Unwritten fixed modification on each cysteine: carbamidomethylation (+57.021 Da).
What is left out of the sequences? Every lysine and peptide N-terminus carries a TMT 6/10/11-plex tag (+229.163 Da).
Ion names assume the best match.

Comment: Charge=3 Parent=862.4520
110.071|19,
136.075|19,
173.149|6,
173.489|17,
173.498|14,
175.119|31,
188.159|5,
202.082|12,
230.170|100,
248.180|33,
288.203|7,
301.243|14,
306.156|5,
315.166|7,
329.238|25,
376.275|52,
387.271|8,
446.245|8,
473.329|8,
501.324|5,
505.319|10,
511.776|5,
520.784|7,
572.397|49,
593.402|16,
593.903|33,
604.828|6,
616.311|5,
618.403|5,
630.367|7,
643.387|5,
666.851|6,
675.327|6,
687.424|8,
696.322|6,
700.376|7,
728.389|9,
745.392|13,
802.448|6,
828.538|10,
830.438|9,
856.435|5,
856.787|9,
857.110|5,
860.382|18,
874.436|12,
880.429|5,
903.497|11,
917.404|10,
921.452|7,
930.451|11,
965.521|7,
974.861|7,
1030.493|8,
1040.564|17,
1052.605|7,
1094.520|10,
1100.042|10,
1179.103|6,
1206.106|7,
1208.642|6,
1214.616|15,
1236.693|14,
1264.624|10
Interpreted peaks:
m/z 175.119: y1
m/z 387.271: y3
m/z 1052.605: y10
m/z 1236.693: y12
m/z 616.311: b4
m/z 860.382: b6
m/z 917.404: b7
m/z 1030.493: b8
m/z 675.327: b10^2
m/z 930.451: b16^2
m/z 1100.042: b19^2
m/z 1206.106: b21^2
m/z 921.452: b16-H2O^2
m/z 136.075: imm(Y)
m/z 230.170: intact tag
Peptide: GAEEEDGIYRPSPAGTPLELVR
Match probability: 90%
Modified residues: only the fixed ones | Theoretical neutral mass: 2584.3336 Da | Precursor mass error: +0.2 ppm | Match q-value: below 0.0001 | Neutral mass: 2584.334 Da

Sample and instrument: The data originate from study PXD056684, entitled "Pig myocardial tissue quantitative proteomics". Sample organism: Sus scrofa domesticus. Conditions of this sample: strain: Large White; material: myocardial tissue. The sample was digested using trypsin. Fragmentation was carried out by HCD, with Orbitrap Fusion as the instrument.